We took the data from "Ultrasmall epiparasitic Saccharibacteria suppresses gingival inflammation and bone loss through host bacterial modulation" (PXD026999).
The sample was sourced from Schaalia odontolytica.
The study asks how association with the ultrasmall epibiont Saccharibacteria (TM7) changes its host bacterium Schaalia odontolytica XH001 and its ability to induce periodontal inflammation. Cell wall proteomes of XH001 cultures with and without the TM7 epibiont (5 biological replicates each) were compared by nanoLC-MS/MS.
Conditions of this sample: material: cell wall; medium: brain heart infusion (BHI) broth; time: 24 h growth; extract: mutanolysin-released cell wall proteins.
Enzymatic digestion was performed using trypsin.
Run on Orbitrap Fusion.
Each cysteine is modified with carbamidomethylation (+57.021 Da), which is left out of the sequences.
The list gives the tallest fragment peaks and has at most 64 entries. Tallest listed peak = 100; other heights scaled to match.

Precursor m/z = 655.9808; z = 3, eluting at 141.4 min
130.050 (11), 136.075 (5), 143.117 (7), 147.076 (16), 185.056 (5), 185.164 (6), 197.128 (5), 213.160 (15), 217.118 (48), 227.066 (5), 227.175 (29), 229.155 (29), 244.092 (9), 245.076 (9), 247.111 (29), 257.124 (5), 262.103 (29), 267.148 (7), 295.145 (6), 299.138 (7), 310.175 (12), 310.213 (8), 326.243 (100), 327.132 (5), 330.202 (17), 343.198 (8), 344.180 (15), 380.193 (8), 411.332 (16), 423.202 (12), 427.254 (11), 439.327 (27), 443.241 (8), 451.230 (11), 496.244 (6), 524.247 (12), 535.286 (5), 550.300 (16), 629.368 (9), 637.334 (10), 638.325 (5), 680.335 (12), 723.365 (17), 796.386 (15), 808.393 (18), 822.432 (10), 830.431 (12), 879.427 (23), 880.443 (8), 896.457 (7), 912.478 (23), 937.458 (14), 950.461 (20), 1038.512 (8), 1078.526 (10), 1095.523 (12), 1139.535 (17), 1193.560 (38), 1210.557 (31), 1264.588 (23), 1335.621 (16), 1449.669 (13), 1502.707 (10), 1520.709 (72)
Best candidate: TGVHEGVQAAQDAANAAIDQ [secure]
Theoretical neutral mass: 1964.9188 Da
Explained intensity: 34%
Cleavages seen: 13 of 19
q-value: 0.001
Order taken from the database: T1-E5, G6-V7, A17-I18
Marked peaks:
* 1520.71 = b16
* 1193.56 = b12
* 262.10 = y2
* 1264.59 = b13
* 879.43 = b9
* 950.46 = b10
* 808.39 = b8
* 1335.62 = b14
* 147.08 = y1
* 1449.67 = b15
* 680.34 = b7
* 524.25 = b5
* 130.05 = y1-NH3
* 1078.53 = b11
* 1502.71 = b16-H2O
* 244.09 = y2-H2O
* 245.08 = y2-NH3
* 257.12 = int. AAN